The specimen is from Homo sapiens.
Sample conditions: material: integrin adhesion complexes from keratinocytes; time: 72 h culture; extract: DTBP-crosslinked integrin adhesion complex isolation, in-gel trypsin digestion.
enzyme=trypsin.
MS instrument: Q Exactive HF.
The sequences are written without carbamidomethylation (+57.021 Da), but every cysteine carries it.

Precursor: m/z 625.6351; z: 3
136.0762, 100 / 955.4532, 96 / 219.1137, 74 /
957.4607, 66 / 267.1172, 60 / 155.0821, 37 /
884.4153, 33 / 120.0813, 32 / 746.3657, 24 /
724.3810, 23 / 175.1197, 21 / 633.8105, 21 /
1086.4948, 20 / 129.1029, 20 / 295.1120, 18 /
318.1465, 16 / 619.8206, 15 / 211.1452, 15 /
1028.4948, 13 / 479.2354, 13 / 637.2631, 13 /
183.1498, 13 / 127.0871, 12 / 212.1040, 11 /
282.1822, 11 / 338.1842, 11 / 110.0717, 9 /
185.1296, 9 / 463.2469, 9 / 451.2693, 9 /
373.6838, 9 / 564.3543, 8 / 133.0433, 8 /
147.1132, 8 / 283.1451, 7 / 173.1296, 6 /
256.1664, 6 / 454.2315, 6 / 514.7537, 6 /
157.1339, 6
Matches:
- [Delta:H(2)C(2)]-AGYFGDPLAPNPADKCR: fairly confident, 85%
Modifications: an acetaldehyde adduct on the N-terminus
Bond coverage: 8 of 16
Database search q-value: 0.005
Protein: Laminin subunit gamma-2 (LAMC2, Q13753)
Residues: 555-571
Organism: Homo sapiens
Neutral mass: 1873.883 Da
Peak annotations: 120.0813: F immonium | 127.0871: a2 | 133.0433: C(cam) immonium | 136.0762: Y immonium | 155.0821: b2 | 157.1339: int. LA-CO | 175.1197: y1 | 183.1498: int. PL-CO | 185.1296: int. LA | 211.1452: int. PL | 212.1040: int. PN | 282.1822: int. PLA | 318.1465: b3 | 373.6838: y6++ | 463.2469: y3 | 479.2354: y8++ | 514.7537: y9++ | 619.8206: y11++ | 637.2631: b6 | 746.3657: y6 | 957.4607: y8 | 1028.4948: y9